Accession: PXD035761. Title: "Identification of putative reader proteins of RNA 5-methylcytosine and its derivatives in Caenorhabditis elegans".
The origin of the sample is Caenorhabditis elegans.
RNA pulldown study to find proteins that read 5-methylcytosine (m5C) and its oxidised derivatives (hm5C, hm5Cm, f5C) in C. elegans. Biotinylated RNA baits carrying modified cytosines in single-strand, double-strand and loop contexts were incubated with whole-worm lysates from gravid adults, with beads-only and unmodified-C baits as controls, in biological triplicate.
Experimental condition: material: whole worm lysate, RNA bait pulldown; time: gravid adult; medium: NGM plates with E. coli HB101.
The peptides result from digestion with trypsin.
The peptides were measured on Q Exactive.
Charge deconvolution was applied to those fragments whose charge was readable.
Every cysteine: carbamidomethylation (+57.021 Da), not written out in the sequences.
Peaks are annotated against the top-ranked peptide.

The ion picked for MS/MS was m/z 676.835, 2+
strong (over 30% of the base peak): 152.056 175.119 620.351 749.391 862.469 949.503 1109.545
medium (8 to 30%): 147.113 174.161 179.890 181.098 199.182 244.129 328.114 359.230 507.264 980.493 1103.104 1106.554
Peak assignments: 175.12 [y1+] | 244.13 [b3+] | 507.26 [y4+] | 620.35 [y5+] | 749.39 [y6+] | 862.47 [y7+] | 949.50 [y8+] | 1109.55 [y9+]
Candidate peptides: {"SGVCSLEIFNAR": "99%"}
Modifications: only the fixed ones
Chemical formula: C57H93N17O19S
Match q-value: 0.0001
Protein's organism: Caenorhabditis elegans
Measured neutral mass: 1351.655 Da